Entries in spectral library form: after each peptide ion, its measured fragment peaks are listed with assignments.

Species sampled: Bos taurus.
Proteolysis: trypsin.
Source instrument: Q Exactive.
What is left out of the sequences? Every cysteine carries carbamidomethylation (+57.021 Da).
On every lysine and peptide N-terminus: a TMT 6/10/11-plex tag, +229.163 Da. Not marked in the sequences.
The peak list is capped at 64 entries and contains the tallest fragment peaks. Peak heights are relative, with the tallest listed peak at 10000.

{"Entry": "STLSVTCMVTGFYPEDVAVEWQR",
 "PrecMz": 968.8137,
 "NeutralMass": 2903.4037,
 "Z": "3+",
 "Mz": [101.071, 102.055, 103.054, 104.053, 110.072, 119.049, 120.081, 133.043, 136.076, 138.055, 141.102, 159.076, 159.091, 169.097, 173.128, 175.119, 183.113, 188.159, 199.108, 201.123, 204.086, 227.102, 230.170, 248.180, 270.146, 303.177, 306.144, 342.129, 350.217, 376.275, 400.738, 409.744, 418.250, 435.249, 441.196, 473.328, 480.753, 489.255, 509.775, 512.233, 531.335, 562.355, 593.312, 600.358, 614.800, 618.290, 618.378, 699.425, 717.448, 788.402, 800.471, 818.481, 887.485, 895.952, 950.507, 952.496, 960.492, 978.509, 1002.495, 1109.549, 1131.539, 1208.626, 1228.595, 1391.662],
 "intensity": [1160, 769, 762, 3526, 3899, 740, 8247, 2931, 8744, 2250, 719, 810, 4077, 766, 1156, 3613, 1091, 985, 1599, 1446, 1259, 2624, 10000, 5306, 748, 699, 976, 3052, 1091, 3393, 1877, 1284, 798, 2767, 733, 2975, 1897, 2223, 703, 859, 1656, 889, 1652, 1024, 685, 925, 2228, 869, 2592, 1981, 1669, 2094, 4332, 769, 675, 735, 707, 3398, 1348, 2265, 754, 1286, 6118, 1512],
 "assignment": ["immonium Q", "immonium E", "", "immonium M", "", "", "immonium F", "immonium C(cam)", "immonium Y", "", "", "internal-TG", "immonium W", "", "internal-LS-CO", "y1", "internal-LS-H2O", "", "internal-PE-CO", "internal-LS", "", "internal-PE", "intact tag", "", "", "y2", "internal-TGF", "internal-PED", "", "", "", "", "b2", "", "internal-PEDV", "", "", "y3", "", "internal-PEDVA", "b3", "", "", "b4-H2O", "y10^2", "y4", "", "b5-H2O", "", "y6", "b6-H2O", "b6", "y7", "", "", "", "b7-H2O", "b7", "y8", "b8", "y9", "b9", "y10", "y11"]}
Posterior probability: 0.90

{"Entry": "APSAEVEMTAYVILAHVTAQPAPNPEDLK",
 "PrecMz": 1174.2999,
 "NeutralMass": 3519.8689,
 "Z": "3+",
 "Mz": [110.071, 120.081, 136.076, 138.055, 159.091, 168.065, 169.133, 175.119, 175.156, 176.159, 186.075, 188.160, 201.122, 204.086, 209.140, 212.102, 227.102, 230.170, 237.134, 248.180, 273.211, 280.163, 301.208, 376.275, 441.194, 457.243, 473.329, 489.359, 564.283, 573.287, 599.802, 604.386, 608.808, 685.372, 690.338, 691.373, 704.448, 739.873, 783.408, 784.438, 792.429, 796.414, 818.480, 819.468, 830.482, 913.482, 957.001, 957.519, 1006.538, 1041.580, 1044.527, 1057.054, 1092.576, 1105.623, 1112.610, 1156.611, 1209.668, 1216.607, 1320.685, 1379.671, 1408.750, 1478.750, 1509.820, 1591.824],
 "intensity": [6064, 2023, 3362, 4433, 983, 1260, 673, 790, 586, 804, 717, 1151, 920, 1752, 737, 869, 1161, 10000, 960, 3263, 1497, 818, 2412, 4458, 587, 1013, 1825, 3422, 2162, 836, 5080, 754, 1031, 1244, 1840, 736, 594, 1726, 611, 1339, 585, 783, 924, 587, 2696, 1245, 1259, 624, 1293, 2684, 685, 724, 610, 851, 621, 1033, 4515, 1042, 952, 1004, 596, 1188, 1181, 744],
 "assignment": ["immonium H", "", "immonium Y", "", "", "", "", "", "", "", "", "", "internal-VT", "", "internal-HV-CO", "internal-PN", "internal-PE", "intact tag", "internal-HV", "", "a1", "", "b1", "y1", "", "", "", "y2", "", "", "", "y3", "", "b5", "", "", "", "", "", "b6", "", "", "", "", "y5", "b7", "b16^2", "", "b17^2", "y7", "b8", "b18^2", "b19^2", "", "y8", "b20^2", "y9", "b10", "", "b11", "y11", "b12", "y12", "b13"]}
Posterior probability: 0.99